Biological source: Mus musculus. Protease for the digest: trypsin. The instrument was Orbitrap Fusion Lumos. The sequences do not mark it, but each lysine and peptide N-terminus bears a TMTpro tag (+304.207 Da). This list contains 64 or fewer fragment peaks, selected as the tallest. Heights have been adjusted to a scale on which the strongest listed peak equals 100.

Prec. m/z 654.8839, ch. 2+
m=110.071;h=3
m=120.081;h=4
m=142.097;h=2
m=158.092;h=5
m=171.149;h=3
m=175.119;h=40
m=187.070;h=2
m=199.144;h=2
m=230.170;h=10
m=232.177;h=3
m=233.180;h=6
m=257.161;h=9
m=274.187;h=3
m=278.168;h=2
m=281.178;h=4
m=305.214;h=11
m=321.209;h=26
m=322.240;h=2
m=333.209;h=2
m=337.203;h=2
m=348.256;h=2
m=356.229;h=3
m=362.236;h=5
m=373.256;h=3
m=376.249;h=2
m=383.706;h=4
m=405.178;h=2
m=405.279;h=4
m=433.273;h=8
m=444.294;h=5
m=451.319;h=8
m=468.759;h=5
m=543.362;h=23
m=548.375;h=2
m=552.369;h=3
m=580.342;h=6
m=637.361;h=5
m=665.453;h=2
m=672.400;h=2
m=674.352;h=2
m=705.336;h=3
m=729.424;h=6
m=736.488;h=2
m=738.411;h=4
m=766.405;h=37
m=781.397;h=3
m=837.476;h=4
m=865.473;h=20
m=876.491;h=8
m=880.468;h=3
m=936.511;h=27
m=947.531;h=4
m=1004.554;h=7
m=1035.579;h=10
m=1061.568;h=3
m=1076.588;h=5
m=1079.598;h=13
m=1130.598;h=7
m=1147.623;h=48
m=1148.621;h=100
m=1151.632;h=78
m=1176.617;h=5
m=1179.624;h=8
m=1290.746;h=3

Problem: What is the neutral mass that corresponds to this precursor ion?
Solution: The value is 1307.753 Da, the product of (m/z − 1.00728) and 2.

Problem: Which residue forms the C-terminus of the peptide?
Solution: R = arginine.

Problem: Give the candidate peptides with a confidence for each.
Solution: GAFGEVAVVR
Assignment confidence: 0.99
Competing matches: nothing close

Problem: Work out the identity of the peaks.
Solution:
| m/z | ion |
|---|---|
| 120.081 | imm(F) |
| 158.092 | y1-NH3+ |
| 175.119 | y1+ |
| 257.161 | y2-NH3+ |
| 274.187 | y2+ |
| 305.214 | tag ion |
| 356.229 | y3-NH3+ |
| 362.236 | b1+ |
| 373.256 | y3+ |
| 405.178 | internal-AFGE |
| 405.279 | a2+ |
| 433.273 | b2+ |
| 444.294 | y4+ |
| 543.362 | y5+ |
| 580.342 | b3+ |
| 637.361 | b4+ |
| 672.400 | y6+ |
| 729.424 | y7+ |
| 738.411 | a5+ |
| 766.405 | b5+ |
| 837.476 | a6+ |
| 865.473 | b6+ |
| 876.491 | y8+ |
| 936.511 | b7+ |
| 947.531 | y9+ |
| 1035.579 | b8+ |

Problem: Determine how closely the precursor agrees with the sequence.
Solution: The deviation from the calculated m/z of 654.8834 is +0.8 ppm.

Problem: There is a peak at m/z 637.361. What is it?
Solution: m/z: 637.361 | Ion: b4+ | Description: the first 4 residues (GAFG), charge 1+

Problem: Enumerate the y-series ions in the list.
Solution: y1, y2, y3, y4, y5, y6, y7, y8 and y9.

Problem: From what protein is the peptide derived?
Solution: Serine/threonine-protein kinase MRCK gamma (Cdc42bpg, Q80UW5), residues 80 to 89.